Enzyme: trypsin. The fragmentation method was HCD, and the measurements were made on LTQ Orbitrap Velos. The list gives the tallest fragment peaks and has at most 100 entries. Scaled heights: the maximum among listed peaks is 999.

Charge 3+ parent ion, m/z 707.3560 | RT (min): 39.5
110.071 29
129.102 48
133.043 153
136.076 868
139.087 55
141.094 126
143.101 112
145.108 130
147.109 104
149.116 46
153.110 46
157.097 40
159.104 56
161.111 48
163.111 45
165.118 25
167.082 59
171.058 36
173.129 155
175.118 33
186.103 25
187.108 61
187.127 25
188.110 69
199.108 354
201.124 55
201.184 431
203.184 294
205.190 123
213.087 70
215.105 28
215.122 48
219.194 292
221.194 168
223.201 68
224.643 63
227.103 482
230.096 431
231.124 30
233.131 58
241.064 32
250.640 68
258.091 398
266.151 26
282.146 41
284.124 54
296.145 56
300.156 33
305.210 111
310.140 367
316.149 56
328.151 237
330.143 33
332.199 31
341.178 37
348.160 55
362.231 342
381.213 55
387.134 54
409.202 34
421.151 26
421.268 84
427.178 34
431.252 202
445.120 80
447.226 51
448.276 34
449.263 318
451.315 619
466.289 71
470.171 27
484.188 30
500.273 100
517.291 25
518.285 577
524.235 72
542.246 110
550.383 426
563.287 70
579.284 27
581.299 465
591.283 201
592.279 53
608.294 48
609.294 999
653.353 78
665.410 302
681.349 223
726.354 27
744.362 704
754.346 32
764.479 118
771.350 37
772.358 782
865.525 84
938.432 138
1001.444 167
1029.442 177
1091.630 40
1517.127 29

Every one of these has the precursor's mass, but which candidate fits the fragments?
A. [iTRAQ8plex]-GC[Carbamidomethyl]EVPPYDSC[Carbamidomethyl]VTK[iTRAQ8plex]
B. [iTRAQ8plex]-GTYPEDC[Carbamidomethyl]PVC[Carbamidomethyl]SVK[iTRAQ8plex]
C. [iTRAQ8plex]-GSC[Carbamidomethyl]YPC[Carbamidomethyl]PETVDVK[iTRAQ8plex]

[iTRAQ8plex]-GSC[Carbamidomethyl]YPC[Carbamidomethyl]PETVDVK[iTRAQ8plex], choice C.

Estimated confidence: 0.99
Annotation: 133.043 (imm C(cam)), 136.076 (imm Y), 305.210 (intact tag), 310.140 (int(PET-H2O)), 316.149 (int(TVD)), 328.151 (int(PET)), 362.231 (b1), 387.134 (int(C[Carbamidomethyl]PE)), 421.151 (int(C[Carbamidomethyl]YP)), 421.268 (a2), 431.252 (b2-H2O), 449.263 (b2), 451.315 (y1), 484.188 (int(PC[Carbamidomethyl]PE)), 542.246 (int(PETVD)), 550.383 (y2), 581.299 (a3), 591.283 (b3-H2O), 592.279 (b3-H2O iso1), 609.294 (b3), 665.410 (y3), 744.362 (a4), 754.346 (b4-H2O), 764.479 (y4), 772.358 (b4), 865.525 (y5), 1001.444 (a6), 1029.442 (b6), 1091.630 (y7)